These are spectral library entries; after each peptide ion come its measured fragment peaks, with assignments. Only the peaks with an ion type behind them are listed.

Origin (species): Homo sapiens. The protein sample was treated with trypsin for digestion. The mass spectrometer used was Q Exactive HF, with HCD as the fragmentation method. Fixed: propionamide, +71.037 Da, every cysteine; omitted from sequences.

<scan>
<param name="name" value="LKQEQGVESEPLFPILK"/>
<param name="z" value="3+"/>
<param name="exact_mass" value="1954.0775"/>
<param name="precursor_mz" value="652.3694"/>
<mz>147.1130 242.1847 260.1973 414.2727 470.3350 617.4025 730.4924 783.4369 827.5387 912.4724 1128.5544</mz>
<ab>162 95 146 329 540 309 142 194 999 97 102</ab>
<label>"y1" "b2" "y2" "y7 2+" "y4" "y5" "y6" "b7" "y7" "b8" "b10"</label>
</scan>
Confidence: very high, 99%

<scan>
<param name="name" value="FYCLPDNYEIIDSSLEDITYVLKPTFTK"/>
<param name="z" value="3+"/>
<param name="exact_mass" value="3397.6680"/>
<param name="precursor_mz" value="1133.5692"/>
<mz>260.1431 283.1443 288.1381 311.1396 327.1306 346.1765 457.1884 485.1862 490.1921 575.3229 593.3296 619.2354 721.4291 732.3199 834.5134 921.4952 933.5802 1035.5546 1096.6436 1197.6919 1310.7921 1392.7062 1401.2223 1401.7216 1425.8033 1457.7607 1458.2642 1554.8613 1667.9248 1754.9630 1842.0066 1957.0356 2070.1108 2183.2153 2184.2180</mz>
<ab>213 408 102 270 157 60 100 732 103 81 857 364 295 365 293 71 207 80 198 300 127 125 449 999 140 65 140 201 102 134 229 353 232 86 131</ab>
<label>"int(CL-CO)" "a2" "int(CL)" "b2" "int(PDN)" "int(PTF)" "a3" "b3" "int(PDNY)" "y5-H2O" "y5" "int(PDNYE)" "y6" "int(PDNYEI)" "y7" "y16 2+" "y8" "y18 2+" "y9" "y10" "y11" "y24-NH3 2+" "y24 2+" "y24 2+ M+1" "y12" "y25 2+" "y25 2+ M+1" "y13" "y14" "y15" "y16" "y17" "y18" "y19" "y19 M+1"</label>
</scan>
Confidence: very high, 99%

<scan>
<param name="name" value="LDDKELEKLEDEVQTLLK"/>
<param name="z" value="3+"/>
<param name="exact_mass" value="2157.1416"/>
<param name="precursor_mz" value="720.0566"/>
<mz>187.1449 197.1295 201.1232 215.1391 228.1362 229.1183 244.1315 260.1978 344.1472 474.3336 486.2605 542.8006 601.2781 602.3917 607.3182 644.0192 658.3813 682.3591 701.4586 714.0544 714.3623 729.3682 830.5067 835.4622 843.4078 843.9675 884.4509 884.9360 893.4497 908.0194 945.5236 965.5204 971.5001 1023.0392 1023.5461 1056.5691 1074.5684 1187.6580</mz>
<ab>238 169 465 401 191 400 225 442 180 220 179 252 303 296 202 454 256 309 367 243 531 251 440 253 556 308 272 300 220 195 895 284 290 181 361 217 999 471</ab>
<label>"y3 2+" "int(TL-H2O)" "a2" "int(TL)" "int(VQ)" "b2" "int(DK)" "y2" "b3" "y4" "b8 2+" "b9 2+" "b5" "y5" "b10 2+" "y16 3+" "y11 2+" "y17 3+" "y6" "prec-H2O 3+" "b6" "b12 2+" "y7" "y14-NH3 2+" "b7" "y14 2+" "b15-H2O 2+" "b15-NH3 2+" "b15 2+" "y15 2+" "y8" "y16 2+" "b8" "y17 2+" "y17 2+ M+1" "y9-H2O" "y9" "y10"</label>
</scan>
Confidence: very high, 99%

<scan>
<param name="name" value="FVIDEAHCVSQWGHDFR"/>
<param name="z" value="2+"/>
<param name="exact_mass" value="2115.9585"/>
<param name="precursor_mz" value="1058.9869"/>
<mz>175.1192 219.1500 247.1443 322.1883 631.3023 721.8263 812.3953 817.3732 821.8738 958.4426 986.4525 1032.4716 1050.0012 1131.5417 1305.5796 1442.6381 1513.6718 1795.8016</mz>
<ab>692 666 854 999 336 235 353 336 236 267 303 823 661 565 913 612 278 284</ab>
<label>"y1" "a2" "b2" "y2" "y5" "y11 2+" "b7" "y6" "y13 2+" "a8" "b8" "y8" "prec-H2O 2+" "y9" "y10" "y11" "y12" "b15"</label>
</scan>
Confidence: very high, 99%

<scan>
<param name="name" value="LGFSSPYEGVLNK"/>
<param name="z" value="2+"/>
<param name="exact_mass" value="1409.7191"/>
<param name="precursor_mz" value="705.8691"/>
<mz>102.0555 120.0810 129.1024 130.0862 136.0758 143.1174 147.1129 171.1128 177.1011 205.0972 207.1120 228.1340 235.1086 261.1248 261.1561 318.1817 374.2426 387.2035 390.1637 460.2530 494.7578 530.3309 546.2522 659.3684 805.4187 822.4272 919.4888 1006.5220 1093.5505 1297.6367</mz>
<ab>64 999 281 70 253 44 168 124 56 58 47 68 71 45 119 53 146 46 63 104 58 147 85 115 103 73 648 254 268 115</ab>
<label>"imm(E)" "imm(F)" "y1-H2O" "y1-NH3" "imm(Y)" "a2" "y1" "b2" "int(GF-CO)" "int(GF)" "int(FS-CO)" "int(LN)" "int(FS)" "int(PY)" "y2" "b3" "y3" "b4-H2O" "int(PYE)" "y8 2+" "y9-H2O 2+" "y5" "int(PYEGV)" "y6" "y7-NH3" "y7" "y8" "y9" "y10" "y12"</label>
</scan>
Confidence: very high, 99%